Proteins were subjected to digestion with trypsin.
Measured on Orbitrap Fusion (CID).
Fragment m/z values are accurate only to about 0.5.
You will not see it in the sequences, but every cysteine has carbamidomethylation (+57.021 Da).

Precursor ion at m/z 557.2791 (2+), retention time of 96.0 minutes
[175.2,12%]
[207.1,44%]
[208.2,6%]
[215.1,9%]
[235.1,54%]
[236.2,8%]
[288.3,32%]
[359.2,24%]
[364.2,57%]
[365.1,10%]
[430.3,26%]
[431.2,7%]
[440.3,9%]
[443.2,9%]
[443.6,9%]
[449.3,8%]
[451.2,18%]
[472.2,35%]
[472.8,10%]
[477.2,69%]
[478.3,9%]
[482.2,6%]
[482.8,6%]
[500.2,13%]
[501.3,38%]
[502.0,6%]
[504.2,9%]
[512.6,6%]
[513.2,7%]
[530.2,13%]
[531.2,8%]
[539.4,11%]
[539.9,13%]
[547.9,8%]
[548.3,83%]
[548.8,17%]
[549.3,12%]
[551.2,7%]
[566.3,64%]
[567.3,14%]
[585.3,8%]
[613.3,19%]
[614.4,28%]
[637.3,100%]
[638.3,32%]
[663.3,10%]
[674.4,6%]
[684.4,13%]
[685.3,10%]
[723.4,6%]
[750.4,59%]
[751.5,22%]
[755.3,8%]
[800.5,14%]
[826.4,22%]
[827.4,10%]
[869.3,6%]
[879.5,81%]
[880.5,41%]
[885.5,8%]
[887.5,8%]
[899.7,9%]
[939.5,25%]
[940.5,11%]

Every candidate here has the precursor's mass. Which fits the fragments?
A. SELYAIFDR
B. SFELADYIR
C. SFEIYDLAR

B, SFELADYIR. b and y ions matched: 3 for A, 15 for B and 11 for C.

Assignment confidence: 99%
Fragment matches:
y5: 637.3
y7: 879.5
b4: 477.2
y4: 566.3
y6: 750.4
b3: 364.2
b2: 235.1
a2: 207.1
y7 13C: 880.5
y2: 288.3
y5 13C: 638.3
b8: 939.5
b7: 826.4
y6 13C: 751.5
y3: 451.2
y4 13C: 567.3
b5-H2O: 530.2
y1: 175.2
b8 13C: 940.5
b7 13C: 827.4
b3 13C: 365.1
b6: 663.3
y7^2: 440.3
b4 13C: 478.3